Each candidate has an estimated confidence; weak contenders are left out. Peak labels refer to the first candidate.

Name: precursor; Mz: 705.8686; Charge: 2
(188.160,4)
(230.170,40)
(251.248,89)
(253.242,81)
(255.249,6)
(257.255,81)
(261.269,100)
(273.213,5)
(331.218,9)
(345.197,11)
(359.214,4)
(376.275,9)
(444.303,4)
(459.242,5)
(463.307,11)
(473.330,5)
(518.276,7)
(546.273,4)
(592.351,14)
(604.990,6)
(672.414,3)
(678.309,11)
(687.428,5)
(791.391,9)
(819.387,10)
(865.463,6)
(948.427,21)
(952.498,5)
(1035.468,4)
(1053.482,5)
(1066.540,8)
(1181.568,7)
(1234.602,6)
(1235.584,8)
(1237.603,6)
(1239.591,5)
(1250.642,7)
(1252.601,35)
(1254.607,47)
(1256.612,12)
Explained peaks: 376.28 is y1; 463.31 is y2; 592.35 is y3; 865.46 is y5; 952.50 is y6; 1066.54 is y7; 345.20 is b1; 459.24 is b2; 546.27 is b3; 819.39 is b5; 948.43 is b6; 1035.47 is b7; 687.43 is y4-H2O; 518.28 is a3; 791.39 is a5; 230.17 is intact tag
Plausible peptides:
  (tmt)-DNSC(cam)IESK(tmt), probability 0.99
Theoretical neutral mass: 1409.7226 Da
Precursor mass error: +0.0 ppm
Intensity explained: 24%
Bonds covered: 6 of 7
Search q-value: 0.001
Source protein: Uncharacterized protein (MGAL_10B028322, A0A8B6G445)
Location: 313-320
Taxon: Mytilus galloprovincialis
Order not shown by the fragments: C4-I5

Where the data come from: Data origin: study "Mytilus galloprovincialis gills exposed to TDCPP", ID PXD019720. The sample material stems from Mytilus galloprovincialis. Sample details: run type: fraction series; material: gills; mixed conditions: control, solvent control (acetone) and TDCPP 10 µg/L at 7 and 28 days; extract: high pH reversed-phase peptide fraction; fraction: fraction 2. Digest: trypsin. MS used: LTQ Orbitrap Elite.